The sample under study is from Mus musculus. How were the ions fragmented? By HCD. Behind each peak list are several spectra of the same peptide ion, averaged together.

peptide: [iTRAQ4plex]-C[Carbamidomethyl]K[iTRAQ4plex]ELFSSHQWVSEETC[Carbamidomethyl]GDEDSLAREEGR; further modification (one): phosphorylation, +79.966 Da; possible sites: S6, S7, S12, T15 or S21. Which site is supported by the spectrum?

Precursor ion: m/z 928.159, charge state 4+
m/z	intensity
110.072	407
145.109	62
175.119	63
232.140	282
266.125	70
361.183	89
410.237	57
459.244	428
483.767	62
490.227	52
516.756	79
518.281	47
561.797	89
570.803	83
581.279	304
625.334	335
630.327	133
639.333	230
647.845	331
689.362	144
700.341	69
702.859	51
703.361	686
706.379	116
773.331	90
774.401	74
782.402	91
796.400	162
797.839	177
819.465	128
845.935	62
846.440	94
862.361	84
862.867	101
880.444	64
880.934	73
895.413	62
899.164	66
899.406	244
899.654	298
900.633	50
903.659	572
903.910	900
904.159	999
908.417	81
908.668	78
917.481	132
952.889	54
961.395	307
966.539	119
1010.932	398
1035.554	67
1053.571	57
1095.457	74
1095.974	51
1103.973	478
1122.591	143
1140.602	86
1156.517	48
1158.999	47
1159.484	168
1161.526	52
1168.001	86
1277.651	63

The ion evidence from y14^2 at 797.839 and y15^2 at 862.361 matches a modified S12 and not a modification on T15. Supporting ion data: b8^2 at 639.333, b9^2 at 703.361 and b10^2 at 796.400. Fit: S12, not S7. A modification at S12 accounts for b8^2 at 639.333, b9^2 at 703.361 and b10^2 at 796.400, whereas one at S6 does not. It is on S12, making the peptide [iTRAQ4plex]-C[Carbamidomethyl]K[iTRAQ4plex]ELFSSHQWVS[Phospho]EETC[Carbamidomethyl]GDEDSLAREEGR.

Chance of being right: 98%
Annotation:
mz,ion
110.072,Imm-H
145.109,tag ion
175.119,y1
232.140,y2
266.125,int(HQ)
361.183,y3
410.237,b4^2
459.244,y8^2
483.767,b5^2
490.227,y4
516.756,y9^2
518.281,b6-H2O^2
561.797,b7-H2O^2
570.803,b7^2
581.279,y10^2
630.327,b8-H2O^2
639.333,b8^2
700.341,y6-NH3
703.361,b9^2
706.379,b3
796.400,b10^2
797.839,y14^2
819.465,b4
845.935,b11^2
846.440,b11^2 isotope
862.361,y15^2
862.867,y15^2 isotope
880.444,b12-H3PO4^2
880.934,b12-H3PO4^2 isotope
903.659,precursor-H3PO4^4
903.910,precursor-H3PO4^4 isotope
904.159,precursor-H3PO4^4 2nd isotope
917.481,y8
961.395,y17-H3PO4^2
966.539,b5
1010.932,y18-H3PO4^2
1035.554,b6-H2O
1053.571,b6
1103.973,y19-H3PO4^2
1122.591,b7-H2O
1140.602,b7
1168.001,y20-H3PO4^2
1277.651,b8